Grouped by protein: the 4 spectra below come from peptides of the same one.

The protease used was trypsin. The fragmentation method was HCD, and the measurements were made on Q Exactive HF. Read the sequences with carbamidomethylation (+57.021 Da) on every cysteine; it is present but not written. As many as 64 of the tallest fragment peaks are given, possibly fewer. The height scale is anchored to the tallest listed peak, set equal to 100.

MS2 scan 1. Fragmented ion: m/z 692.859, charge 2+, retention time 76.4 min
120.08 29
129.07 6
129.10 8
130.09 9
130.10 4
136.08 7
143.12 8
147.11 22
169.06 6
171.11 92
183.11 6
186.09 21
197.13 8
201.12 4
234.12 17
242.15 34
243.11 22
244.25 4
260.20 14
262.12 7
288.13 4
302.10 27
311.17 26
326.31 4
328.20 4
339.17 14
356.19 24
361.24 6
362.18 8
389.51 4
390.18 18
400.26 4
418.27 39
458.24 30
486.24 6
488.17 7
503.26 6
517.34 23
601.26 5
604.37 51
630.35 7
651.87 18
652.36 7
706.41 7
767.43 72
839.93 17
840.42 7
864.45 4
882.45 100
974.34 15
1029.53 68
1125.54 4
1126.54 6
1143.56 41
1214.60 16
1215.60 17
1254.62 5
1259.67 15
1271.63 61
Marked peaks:
- y1, 147.11
- y2, 260.20
- y3, 361.24
- y4, 418.27
- y5, 517.34
- y6, 604.37
- y7, 767.43
- y8, 882.45
- y9, 1029.53
- y10, 1143.56
- y11, 1214.60
- y12, 1271.63
- b2, 171.11
- b3, 242.15
- b4, 356.19
- b5, 503.26
- y1-H2O, 129.10
- y1-NH3, 130.09
- y4-H2O, 400.26
- y8-H2O, 864.45
- y10-NH3, 1126.54
- b4-NH3, 339.17
- b5-NH3, 486.24
- b6-NH3, 601.26
- a2, 143.12
- a4, 328.20
- GA internal, 129.07
- AN internal, 186.09
- NF-CO internal, 234.12
- GAN internal, 243.11
- NF internal, 262.12
- GANF internal, 390.18
- imm(F), 120.08
- imm(Y), 136.08
- y11 M+1, 1215.60
Sequence: IGANFDYSVGTIK (prob. 99%)

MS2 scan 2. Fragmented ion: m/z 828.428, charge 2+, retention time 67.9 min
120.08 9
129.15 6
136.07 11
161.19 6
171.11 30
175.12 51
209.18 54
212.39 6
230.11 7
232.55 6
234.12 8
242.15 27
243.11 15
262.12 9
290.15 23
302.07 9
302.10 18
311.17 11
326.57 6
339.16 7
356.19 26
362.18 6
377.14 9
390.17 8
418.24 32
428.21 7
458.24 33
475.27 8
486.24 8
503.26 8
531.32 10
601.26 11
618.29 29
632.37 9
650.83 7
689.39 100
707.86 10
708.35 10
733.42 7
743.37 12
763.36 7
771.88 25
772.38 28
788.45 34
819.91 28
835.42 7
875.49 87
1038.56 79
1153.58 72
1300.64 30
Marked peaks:
- y1, 175.12
- y2, 290.15
- y3, 418.24
- y4, 531.32
- y5, 632.37
- y6, 689.39
- y7, 788.45
- y8, 875.49
- y9, 1038.56
- y10, 1153.58
- y11, 1300.64
- y11^2+, 650.83
- y12^2+, 707.86
- y13^2+, 743.37
- y14^2+, 771.88
- b2, 171.11
- b3, 242.15
- b4, 356.19
- b5, 503.26
- b6, 618.29
- y14-NH3^2+, 763.36
- b4-NH3, 339.16
- b5-NH3, 486.24
- b6-NH3, 601.26
- precursor-NH3^2+, 819.91
- NF-CO internal, 234.12
- GAN internal, 243.11
- NF internal, 262.12
- NFD internal, 377.14
- imm(F), 120.08
- imm(Y), 136.07
- y14^2+ M+1, 772.38
Sequence: IGANFDYSVGTIKDR (prob. 90%)

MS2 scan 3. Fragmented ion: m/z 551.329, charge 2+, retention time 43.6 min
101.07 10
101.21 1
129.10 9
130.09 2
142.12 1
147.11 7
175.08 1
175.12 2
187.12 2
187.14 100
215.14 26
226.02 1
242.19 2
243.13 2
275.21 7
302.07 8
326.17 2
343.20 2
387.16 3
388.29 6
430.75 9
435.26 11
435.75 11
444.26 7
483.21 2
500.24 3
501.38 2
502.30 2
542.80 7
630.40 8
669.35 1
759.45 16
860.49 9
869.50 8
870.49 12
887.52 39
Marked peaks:
- y1, 147.11
- y2, 275.21
- y3, 388.29
- y4, 501.38
- y7, 887.52
- y7^2+, 444.26
- b2, 215.14
- b3, 343.20
- y1-H2O, 129.10
- y1-NH3, 130.09
- y7-H2O, 869.50
- y7-NH3, 870.49
- y7-H2O^2+, 435.26
- y7-NH3^2+, 435.75
- b3-NH3, 326.17
- a2, 187.14
- IK internal, 242.19
- EI internal, 243.13
- IQEE internal, 500.24
- imm(Q), 101.07
Sequence: TIQEEIIKK (prob. 99%)

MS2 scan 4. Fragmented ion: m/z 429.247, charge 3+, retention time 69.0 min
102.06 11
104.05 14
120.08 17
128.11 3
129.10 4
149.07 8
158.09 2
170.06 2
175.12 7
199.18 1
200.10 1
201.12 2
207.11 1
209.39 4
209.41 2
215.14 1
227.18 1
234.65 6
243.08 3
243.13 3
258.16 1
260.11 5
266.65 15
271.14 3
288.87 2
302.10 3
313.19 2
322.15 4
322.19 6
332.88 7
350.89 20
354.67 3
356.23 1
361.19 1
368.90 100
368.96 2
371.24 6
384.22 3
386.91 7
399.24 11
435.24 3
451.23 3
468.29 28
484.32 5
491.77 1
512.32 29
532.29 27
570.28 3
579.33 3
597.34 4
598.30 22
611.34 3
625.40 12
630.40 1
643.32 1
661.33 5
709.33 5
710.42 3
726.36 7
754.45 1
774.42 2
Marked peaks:
- y1, 175.12
- y2, 322.15
- y3, 435.24
- y4, 532.29
- y4^2+, 266.65
- y5, 661.33
- y6, 774.42
- y11^2+, 579.33
- b5, 399.24
- b6, 512.32
- b7, 625.40
- b8, 754.45
- y1-NH3, 158.09
- y2-CH4SO, 258.16
- y4-CH4SO, 468.29
- y4-CH4SO^2+, 234.65
- y5-CH4SO, 597.34
- y5-H2O, 643.32
- y6-CH4SO, 710.42
- b3-H2O^2+, 120.08
- a5, 371.24
- a6, 484.32
- AGA internal, 200.10
- AGAA internal, 271.14
- GAAI internal, 313.19
- imm(E), 102.06
- imm(M), 104.05
Sequence: KAGAAILEPIM[Oxidation]R (prob. 99%)

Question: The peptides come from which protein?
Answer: Elongation factor G (fusA, A0A3Q8C8L0, Liquorilactobacillus hordei).

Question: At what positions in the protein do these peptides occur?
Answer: IGANFDYSVGTIK (142-154), IGANFDYSVGTIKDR (142-156), KAGAAILEPIMR (597-608), TIQEEIIKK (683-691).

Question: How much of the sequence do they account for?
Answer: They cover 36 of 697 residues (5%).